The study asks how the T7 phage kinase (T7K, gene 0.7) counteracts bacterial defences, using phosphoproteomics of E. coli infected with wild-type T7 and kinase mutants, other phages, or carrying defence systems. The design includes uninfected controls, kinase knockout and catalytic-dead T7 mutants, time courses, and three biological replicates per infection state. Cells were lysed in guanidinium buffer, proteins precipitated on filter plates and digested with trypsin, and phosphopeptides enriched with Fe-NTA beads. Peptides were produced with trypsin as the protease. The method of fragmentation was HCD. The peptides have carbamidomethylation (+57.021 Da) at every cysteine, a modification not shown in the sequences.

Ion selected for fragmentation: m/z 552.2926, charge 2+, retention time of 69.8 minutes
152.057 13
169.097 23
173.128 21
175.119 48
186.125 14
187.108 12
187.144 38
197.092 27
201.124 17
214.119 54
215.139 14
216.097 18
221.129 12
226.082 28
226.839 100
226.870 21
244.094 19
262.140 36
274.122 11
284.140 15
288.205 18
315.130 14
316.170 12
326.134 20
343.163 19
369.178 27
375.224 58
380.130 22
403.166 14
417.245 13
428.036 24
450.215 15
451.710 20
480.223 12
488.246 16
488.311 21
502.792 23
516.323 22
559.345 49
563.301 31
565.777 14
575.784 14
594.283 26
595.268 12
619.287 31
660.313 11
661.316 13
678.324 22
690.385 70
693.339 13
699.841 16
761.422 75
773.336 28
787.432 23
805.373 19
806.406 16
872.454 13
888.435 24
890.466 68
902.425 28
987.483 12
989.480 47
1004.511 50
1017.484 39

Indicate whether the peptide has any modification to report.
No, there is none to report.

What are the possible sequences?
1. VNEAMAILDK, probability 99%

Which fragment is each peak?
* 761.42 = y7
* 690.39 = y6
* 890.47 = y8
* 375.22 = y3
* 214.12 = b2
* 1004.51 = y9
* 559.35 = y5
* 262.14 = y2
* 197.09 = b2-NH3
* 488.31 = y4
* 326.13 = b3-NH3
* 343.16 = b3
* 186.13 = a2
* 315.13 = int(NEA)
* 403.17 = int(EAMA)
* 872.45 = y8-H2O
* 316.17 = int(MAI)
* 987.48 = y9-NH3
* 274.12 = int(AMA)

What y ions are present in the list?
y2, y3, y4, y5, y6, y7, y8 and y9.

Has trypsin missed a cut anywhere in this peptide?
The peptide contains none.

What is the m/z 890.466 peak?
The m/z 890.466 peak is y8, meaning the last 8 residues (EAMAILDK), charge 1+.

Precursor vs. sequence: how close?
The computed m/z is 552.2919; the error is therefore +1.3 ppm.